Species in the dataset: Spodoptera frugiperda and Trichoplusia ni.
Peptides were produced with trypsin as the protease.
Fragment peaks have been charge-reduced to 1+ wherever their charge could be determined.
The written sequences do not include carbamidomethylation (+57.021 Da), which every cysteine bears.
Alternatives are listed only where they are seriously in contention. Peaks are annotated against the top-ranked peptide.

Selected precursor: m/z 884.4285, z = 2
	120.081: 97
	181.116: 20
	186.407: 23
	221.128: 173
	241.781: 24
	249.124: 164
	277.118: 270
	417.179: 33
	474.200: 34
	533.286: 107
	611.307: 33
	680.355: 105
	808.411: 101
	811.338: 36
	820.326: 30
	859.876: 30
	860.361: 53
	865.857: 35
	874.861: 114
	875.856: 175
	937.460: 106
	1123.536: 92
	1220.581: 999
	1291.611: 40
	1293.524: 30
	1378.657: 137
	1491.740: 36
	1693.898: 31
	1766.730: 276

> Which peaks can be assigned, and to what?
533.286: y4, 680.355: y5 +F, 808.411: y6 +Q, 937.460: y7 +E, 1123.536: y8 +W, 1220.581: y9 +P, 1291.611: y10 +A, 1378.657: y11 +S, 1491.740: y12 +L, 277.118: b2 +FE, 249.124: a2, 120.081: F immonium

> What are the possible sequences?
FELSAPWEQFPNFR - 99%

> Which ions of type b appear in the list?
b2.

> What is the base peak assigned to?
m/z 1220.581, ion y9, the last 9 residues (PWEQFPNFR), charge 1+.

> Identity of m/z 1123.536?
At m/z 1123.536: y8, corresponding to the last 8 residues (WEQFPNFR), charge 1+.